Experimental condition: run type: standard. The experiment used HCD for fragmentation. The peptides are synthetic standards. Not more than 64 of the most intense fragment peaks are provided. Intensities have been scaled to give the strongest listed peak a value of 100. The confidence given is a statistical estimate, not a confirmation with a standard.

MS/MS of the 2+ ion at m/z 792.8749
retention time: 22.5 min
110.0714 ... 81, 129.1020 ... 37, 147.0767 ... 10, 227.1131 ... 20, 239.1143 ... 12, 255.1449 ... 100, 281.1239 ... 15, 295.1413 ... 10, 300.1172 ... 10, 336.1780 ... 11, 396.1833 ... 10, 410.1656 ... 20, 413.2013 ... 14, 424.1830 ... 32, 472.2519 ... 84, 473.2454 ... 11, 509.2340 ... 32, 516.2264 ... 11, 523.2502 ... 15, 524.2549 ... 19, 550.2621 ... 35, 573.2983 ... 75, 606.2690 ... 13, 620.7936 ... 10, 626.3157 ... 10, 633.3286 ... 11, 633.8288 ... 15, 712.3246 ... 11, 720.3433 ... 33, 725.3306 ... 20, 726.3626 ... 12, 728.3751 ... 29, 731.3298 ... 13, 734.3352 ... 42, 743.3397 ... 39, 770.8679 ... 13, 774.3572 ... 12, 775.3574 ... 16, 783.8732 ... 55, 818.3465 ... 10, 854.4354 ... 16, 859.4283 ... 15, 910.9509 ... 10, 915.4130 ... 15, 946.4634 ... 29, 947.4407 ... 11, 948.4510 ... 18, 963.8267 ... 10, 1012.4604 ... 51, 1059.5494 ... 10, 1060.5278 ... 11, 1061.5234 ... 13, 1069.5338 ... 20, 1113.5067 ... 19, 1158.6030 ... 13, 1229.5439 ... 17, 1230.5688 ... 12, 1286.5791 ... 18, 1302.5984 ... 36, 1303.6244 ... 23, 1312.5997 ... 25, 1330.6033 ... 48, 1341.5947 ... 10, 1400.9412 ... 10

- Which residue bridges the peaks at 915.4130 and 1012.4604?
  Spacing 97.0474 -> proline (P), residue mass 97.0528.

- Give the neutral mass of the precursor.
  M = (m/z − 1.00728) × 2 = 1583.735 Da.

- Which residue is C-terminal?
  It is valine (V).

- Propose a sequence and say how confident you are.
  SRIDTPPSTNC[Carbamidomethyl]THV
Confidence in the match: 99%

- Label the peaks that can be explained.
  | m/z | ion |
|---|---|
| 110.0714 | immonium H |
| 227.1131 | b2-NH3 |
| 239.1143 | internal-TH |
| 255.1449 | y2 |
| 472.2519 | b4 |
| 516.2264 | y4 |
| 573.2983 | b5 |
| 606.2690 | b11-H2O++ |
| 725.3306 | b13-H2O++ |
| 734.3352 | b13++ |
| 783.8732 | parent-H2O++ |
| 818.3465 | y7 |
| 854.4354 | b8 |
| 915.4130 | y8 |
| 1012.4604 | y9 |
| 1069.5338 | b10 |
| 1113.5067 | y10 |
| 1229.5439 | b11 |
| 1312.5997 | b12-H2O |
| 1330.6033 | b12 |
| 1341.5947 | y12 |

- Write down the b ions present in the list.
  b4, b5, b8, b10, b11, b12 and b13.